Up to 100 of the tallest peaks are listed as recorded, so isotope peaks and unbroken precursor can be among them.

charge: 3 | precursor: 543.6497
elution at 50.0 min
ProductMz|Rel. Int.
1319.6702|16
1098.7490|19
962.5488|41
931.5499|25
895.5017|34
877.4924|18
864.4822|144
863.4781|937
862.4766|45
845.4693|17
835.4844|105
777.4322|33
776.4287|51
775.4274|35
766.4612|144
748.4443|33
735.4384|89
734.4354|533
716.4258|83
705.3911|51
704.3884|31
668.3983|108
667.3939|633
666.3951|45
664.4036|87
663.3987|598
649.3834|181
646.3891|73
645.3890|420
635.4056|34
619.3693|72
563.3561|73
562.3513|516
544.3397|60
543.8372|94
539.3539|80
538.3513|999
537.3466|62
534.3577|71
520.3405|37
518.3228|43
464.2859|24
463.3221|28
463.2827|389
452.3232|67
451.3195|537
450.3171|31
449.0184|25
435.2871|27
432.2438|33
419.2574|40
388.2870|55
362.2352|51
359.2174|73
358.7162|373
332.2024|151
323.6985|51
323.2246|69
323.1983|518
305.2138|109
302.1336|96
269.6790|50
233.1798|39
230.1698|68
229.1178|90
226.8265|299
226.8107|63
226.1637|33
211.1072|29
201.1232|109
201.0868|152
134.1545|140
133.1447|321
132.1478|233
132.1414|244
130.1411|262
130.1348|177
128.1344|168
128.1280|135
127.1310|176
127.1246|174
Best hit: [TMTpro]-GTVTAEVESK[TMTpro]
Match confidence: 99%
PTMs: a TMTpro tag on the N-terminus and a TMTpro tag on K10
Formula: C58[13C]14H123N13[15N]4O24
Calculated monoisotopic mass: 1627.9278 Da
Mass error: -0.3 ppm
Matched intensity: 79%
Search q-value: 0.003
Protein: Major outer membrane protein (Bd0427, Q6MQN4)
Protein positions: 181-190
Organism: Bdellovibrio bacteriovorus
Termini: one end was not made by the enzyme
Explained peaks: 127.1246 -> reporter; 127.1310 -> reporter; 128.1280 -> reporter; 128.1344 -> reporter; 130.1348 -> reporter; 130.1411 -> reporter; 132.1414 -> reporter; 132.1478 -> reporter; 133.1447 -> reporter; 134.1545 -> reporter; 201.0868 -> int(AE); 201.1232 -> int(TV); 211.1072 -> int(EV-H2O); 226.1637 -> y1++; 229.1178 -> int(EV); 269.6790 -> y2++; 302.1336 -> int(TAE); 305.2138 -> whole tag; 362.2352 -> b1+; 435.2871 -> a2+; 451.3195 -> y1+; 452.3232 -> y1+ M+1; 463.2827 -> b2+; 464.2859 -> b2+ M+1; 520.3405 -> y2-H2O+; 534.3577 -> a3+; 538.3513 -> y2+; 539.3539 -> y2+ M+1; 562.3513 -> b3+; 563.3561 -> b3+ M+1; 635.4056 -> a4+; 645.3890 -> b4-H2O+; 646.3891 -> b4-H2O+ M+1; 649.3834 -> y3-H2O+; 663.3987 -> b4+; 664.4036 -> b4+ M+1; 667.3939 -> y3+; 668.3983 -> y3+ M+1; 716.4258 -> b5-H2O+; 734.4354 -> b5+; 735.4384 -> b5+ M+1; 748.4443 -> y4-H2O+; 766.4612 -> y4+; 835.4844 -> a6+; 845.4693 -> b6-H2O+; 863.4781 -> b6+; 864.4822 -> b6+ M+1; 877.4924 -> y5-H2O+; 895.5017 -> y5+; 962.5488 -> b7+

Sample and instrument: Peptides were generated by digestion with trypsin. Run on Orbitrap Fusion Lumos.